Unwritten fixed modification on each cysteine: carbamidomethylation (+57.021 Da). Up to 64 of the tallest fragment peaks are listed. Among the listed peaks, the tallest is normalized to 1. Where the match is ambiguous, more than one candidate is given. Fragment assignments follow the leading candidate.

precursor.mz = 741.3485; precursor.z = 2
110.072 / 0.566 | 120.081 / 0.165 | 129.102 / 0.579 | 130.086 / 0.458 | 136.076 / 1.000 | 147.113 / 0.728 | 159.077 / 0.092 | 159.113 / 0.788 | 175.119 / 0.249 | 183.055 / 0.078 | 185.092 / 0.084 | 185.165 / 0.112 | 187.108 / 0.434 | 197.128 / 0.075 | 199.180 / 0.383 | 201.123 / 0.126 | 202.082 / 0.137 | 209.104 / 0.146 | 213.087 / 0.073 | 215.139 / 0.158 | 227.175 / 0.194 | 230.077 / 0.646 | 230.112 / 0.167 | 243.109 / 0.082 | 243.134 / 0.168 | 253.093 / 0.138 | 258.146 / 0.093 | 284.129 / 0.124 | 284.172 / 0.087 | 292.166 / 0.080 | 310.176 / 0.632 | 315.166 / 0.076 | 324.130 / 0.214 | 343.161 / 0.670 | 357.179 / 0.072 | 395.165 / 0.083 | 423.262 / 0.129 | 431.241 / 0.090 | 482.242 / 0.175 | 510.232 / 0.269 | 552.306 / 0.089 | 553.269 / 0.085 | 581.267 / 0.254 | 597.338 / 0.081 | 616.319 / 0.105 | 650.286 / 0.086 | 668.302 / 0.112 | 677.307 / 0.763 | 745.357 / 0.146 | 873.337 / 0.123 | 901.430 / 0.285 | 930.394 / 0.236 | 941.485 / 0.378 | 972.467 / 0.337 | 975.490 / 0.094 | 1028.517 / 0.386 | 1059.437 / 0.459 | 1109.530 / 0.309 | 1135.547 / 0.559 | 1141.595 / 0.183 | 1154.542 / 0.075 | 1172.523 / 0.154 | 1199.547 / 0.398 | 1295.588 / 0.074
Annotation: 136.076 (immonium Y), 159.113 (a2), 147.113 (y1), 310.176 (y2), 129.102 (y1-H2O), 110.072 (immonium H), 1059.437 (b10), 130.086 (y1-NH3), 187.108 (b2), 972.467 (y8), 1109.530 (y9), 901.430 (y7), 510.232 (b5), 581.267 (b6), 930.394 (b9), 324.130 (int(ADH)), 243.134 (int(EL)), 120.081 (immonium F), 215.139 (int(EL-CO)), 1172.523 (b11), 209.104 (int(HA)), 253.093 (int(DH)), 423.262 (y3), 668.302 (b7), 258.146 (b3), 159.077 (int(AS)), 552.306 (y4), 650.286 (b7-H2O), 553.269 (a6), 395.165 (int(ADHA)), 292.166 (y2-H2O), 1295.588 (y11)
Best candidate: SVADHASFDELYK
Confidence: confident, 99%
Calculated monoisotopic mass: 1480.6834 Da
Precursor error: -0.7 ppm
Explained intensity: 57%
Cleavages seen: 10 of 12
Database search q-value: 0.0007
Measured neutral mass: 1480.682 Da

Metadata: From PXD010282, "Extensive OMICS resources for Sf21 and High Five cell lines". Species in the dataset: Spodoptera frugiperda and Trichoplusia ni. The sample: strain: Sf21; material: cells; extract: tryptic peptides, high pH reversed-phase prefractionated; method: MaxQuant Andromeda peak list, HCD FTMS. The sample was digested using trypsin. Charge deconvolution was applied to those fragments whose charge was readable.